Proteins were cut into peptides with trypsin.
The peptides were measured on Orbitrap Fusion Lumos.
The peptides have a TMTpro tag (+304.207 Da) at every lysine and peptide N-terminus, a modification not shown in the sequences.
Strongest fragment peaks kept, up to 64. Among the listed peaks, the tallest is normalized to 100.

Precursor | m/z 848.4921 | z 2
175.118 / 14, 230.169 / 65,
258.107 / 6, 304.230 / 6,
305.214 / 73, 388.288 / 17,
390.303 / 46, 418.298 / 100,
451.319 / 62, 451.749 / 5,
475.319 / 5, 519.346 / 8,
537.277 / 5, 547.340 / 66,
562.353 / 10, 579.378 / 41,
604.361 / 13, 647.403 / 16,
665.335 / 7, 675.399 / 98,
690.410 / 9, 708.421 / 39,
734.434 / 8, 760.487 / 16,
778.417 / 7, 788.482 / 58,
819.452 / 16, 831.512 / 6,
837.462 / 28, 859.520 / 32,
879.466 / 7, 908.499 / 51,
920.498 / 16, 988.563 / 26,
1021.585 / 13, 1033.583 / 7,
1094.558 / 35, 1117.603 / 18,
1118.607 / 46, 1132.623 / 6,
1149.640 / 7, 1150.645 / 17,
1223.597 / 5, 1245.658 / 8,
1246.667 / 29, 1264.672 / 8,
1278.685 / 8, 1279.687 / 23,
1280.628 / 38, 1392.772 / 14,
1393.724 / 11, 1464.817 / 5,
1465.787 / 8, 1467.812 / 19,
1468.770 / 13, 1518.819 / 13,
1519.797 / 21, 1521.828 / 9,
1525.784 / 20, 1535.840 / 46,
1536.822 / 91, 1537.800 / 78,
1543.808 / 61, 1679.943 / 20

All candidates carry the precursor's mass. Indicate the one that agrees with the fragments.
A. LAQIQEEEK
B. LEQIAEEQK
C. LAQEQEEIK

Best fit: B

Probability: 0.99
Ion assignments:
| m/z | ion |
|---|---|
| 451.319 | y1 |
| 579.378 | y2 |
| 708.421 | y3 |
| 837.462 | y4 |
| 908.499 | y5 |
| 1021.585 | y6 |
| 1149.640 | y7 |
| 1278.685 | y8 |
| 418.298 | b1 |
| 547.340 | b2 |
| 675.399 | b3 |
| 788.482 | b4 |
| 859.520 | b5 |
| 988.563 | b6 |
| 1117.603 | b7 |
| 1245.658 | b8 |
| 562.353 | y2-NH3 |
| 690.410 | y3-H2O |
| 819.452 | y4-H2O |
| 1132.623 | y7-NH3 |
| 390.303 | a1 |
| 519.346 | a2 |
| 647.403 | a3 |
| 760.487 | a4 |
| 258.107 | int EQ |
| 305.214 | tag ion |